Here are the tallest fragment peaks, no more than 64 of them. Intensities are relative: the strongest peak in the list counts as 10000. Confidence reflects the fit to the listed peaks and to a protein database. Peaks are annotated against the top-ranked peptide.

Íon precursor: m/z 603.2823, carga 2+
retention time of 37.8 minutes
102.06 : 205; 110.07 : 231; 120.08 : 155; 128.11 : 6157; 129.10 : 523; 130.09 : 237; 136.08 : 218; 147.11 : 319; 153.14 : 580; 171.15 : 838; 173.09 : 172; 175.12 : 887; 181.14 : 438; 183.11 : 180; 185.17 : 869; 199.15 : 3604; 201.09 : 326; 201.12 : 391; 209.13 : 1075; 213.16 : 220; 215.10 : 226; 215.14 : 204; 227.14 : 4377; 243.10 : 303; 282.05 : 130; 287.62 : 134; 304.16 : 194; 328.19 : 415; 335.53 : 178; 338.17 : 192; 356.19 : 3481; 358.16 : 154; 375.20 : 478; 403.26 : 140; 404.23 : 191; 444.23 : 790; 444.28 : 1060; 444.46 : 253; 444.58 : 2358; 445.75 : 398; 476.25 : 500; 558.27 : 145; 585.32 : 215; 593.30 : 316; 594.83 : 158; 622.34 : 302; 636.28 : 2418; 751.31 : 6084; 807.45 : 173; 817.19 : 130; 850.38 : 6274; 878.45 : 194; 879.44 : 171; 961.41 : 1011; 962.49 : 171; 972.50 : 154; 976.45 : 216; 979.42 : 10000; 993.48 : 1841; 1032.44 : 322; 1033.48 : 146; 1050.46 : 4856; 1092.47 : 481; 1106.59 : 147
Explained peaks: 979.42: y8; 850.38: y7; 128.11: a1; 751.31: y6; 1050.46: y9; 227.14: b2; 199.15: a2; 356.19: b3; 636.28: y5; 209.13: b2-H2O; 961.41: y8-H2O; 175.12: y1; 476.25: y4; 375.20: y3; 328.19: a3; 201.09: internal AE; 215.10: internal VD; 102.06: E immonium; 304.16: y2; 338.17: b3-H2O; 173.09: internal TA
Candidates:
1. (ac)-IAEVDC(cam)TAER (almost certain, 99%)
Intensity explained: 76%
Backbone bonds with an ion: 9 of 9
Source protein: Thioredoxin domain-containing protein 5 (TXNDC5, Q8NBS9)
Residues: 376-385
Observed mass: 1204.550 Da
Order not shown by the fragments: none

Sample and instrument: Species sampled: Homo sapiens. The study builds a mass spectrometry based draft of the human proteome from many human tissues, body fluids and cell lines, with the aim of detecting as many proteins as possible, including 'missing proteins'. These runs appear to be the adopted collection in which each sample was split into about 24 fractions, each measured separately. Digestion was done with trypsin. Fragmentation by HCD.